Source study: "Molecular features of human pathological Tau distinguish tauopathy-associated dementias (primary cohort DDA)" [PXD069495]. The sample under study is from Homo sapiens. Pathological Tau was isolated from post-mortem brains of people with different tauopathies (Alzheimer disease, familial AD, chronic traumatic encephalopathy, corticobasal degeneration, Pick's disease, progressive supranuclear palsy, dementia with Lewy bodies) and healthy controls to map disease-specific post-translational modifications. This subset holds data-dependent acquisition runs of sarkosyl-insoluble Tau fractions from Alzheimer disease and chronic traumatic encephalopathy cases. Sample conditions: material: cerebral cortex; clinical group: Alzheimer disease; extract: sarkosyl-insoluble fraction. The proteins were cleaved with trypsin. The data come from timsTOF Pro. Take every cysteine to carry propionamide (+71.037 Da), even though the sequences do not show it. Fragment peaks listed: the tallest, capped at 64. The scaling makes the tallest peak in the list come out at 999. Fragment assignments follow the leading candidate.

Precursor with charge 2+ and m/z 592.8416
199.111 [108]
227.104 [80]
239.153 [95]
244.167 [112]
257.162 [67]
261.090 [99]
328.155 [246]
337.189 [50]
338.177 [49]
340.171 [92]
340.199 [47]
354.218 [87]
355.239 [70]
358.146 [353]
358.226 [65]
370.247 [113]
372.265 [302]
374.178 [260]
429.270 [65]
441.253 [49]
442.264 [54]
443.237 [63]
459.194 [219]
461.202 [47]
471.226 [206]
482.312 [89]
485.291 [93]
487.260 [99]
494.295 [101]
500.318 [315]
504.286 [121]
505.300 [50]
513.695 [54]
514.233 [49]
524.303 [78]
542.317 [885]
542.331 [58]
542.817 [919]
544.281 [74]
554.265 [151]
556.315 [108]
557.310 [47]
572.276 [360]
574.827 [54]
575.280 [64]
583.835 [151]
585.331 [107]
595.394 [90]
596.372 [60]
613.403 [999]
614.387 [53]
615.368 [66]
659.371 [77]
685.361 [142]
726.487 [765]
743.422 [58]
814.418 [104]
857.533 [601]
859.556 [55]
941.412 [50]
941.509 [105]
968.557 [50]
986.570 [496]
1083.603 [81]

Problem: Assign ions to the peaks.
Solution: 199.111 is b2+, 227.104 is PE internal, 244.167 is y2+, 257.162 is QK internal, 261.090 is EM internal, 328.155 is b3+, 355.239 is y3-NH3+, 358.146 is PEM internal, 370.247 is IQK internal, 372.265 is y3+, 374.178 is EMI internal, 429.270 is y7++, 459.194 is b4+, 471.226 is PEMI internal, 482.312 is y4-H2O+, 487.260 is EMII internal, 500.318 is y4+, 542.317 is y9++, 542.817 is y9++ 13C, 544.281 is a5+, 554.265 is b5-H2O+, 572.276 is b5+, 583.835 is parent-H2O++, 596.372 is y5-NH3+, 613.403 is y5+, 685.361 is b6+, 726.487 is y6+, 857.533 is y7+, 941.509 is b8+, 968.557 is y8-H2O+, 986.570 is y8+

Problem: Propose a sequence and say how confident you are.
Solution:
- TPEMIIQKPK (confidence 0.99)

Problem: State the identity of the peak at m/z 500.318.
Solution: m/z 500.318, ion y4+, the last 4 residues (QKPK), charge 1+.

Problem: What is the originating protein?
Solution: Neuroblast differentiation-associated protein AHNAK (AHNAK, Q09666), residues 490 to 499.